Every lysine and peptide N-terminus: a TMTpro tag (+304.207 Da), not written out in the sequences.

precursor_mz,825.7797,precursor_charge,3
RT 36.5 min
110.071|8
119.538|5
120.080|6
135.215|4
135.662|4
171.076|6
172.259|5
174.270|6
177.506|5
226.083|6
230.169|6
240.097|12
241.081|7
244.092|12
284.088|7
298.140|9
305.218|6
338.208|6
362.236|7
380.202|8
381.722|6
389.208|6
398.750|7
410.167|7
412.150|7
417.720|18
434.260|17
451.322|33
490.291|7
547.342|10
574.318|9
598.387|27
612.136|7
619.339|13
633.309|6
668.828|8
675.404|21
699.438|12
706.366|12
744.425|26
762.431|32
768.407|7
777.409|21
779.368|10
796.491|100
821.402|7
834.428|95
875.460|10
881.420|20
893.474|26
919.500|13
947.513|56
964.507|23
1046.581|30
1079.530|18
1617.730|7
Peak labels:
immonium F: 120.080
b1: 362.236
y4²⁺: 398.750
y1: 451.322
b2: 490.291
y2: 598.387
b3: 619.339
y3: 699.438
b4: 706.366
b5: 777.409
y4: 796.491
b6: 834.428
b7: 947.513
b8: 1046.581
Putative IDs:
#1 GQESAGIVTSDGSSVPTFK [high, 99%]
Modified residues: only the fixed ones
Chemical formula: C95[13C]14H177N23[15N]4O37
Calculated monoisotopic mass: 2474.3150 Da
Mass error: +0.9 ppm
Explained intensity: 49%
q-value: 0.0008
Protein match: Amidophosphoribosyltransferase (PPAT, Q06203)
Position in protein: 44-62
Organism: Homo sapiens
Measured neutral mass: 2474.317 Da

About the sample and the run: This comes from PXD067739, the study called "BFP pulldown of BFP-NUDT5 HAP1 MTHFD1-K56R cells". In terms of species, the sample is from Homo sapiens. The sample: strain: HAP1; material: cells; genotype: MTHFD1 K56R; extract: BFP pulldown. Protein cleavage by trypsin. Mass spectrometer Orbitrap Fusion Lumos, fragmentation HCD.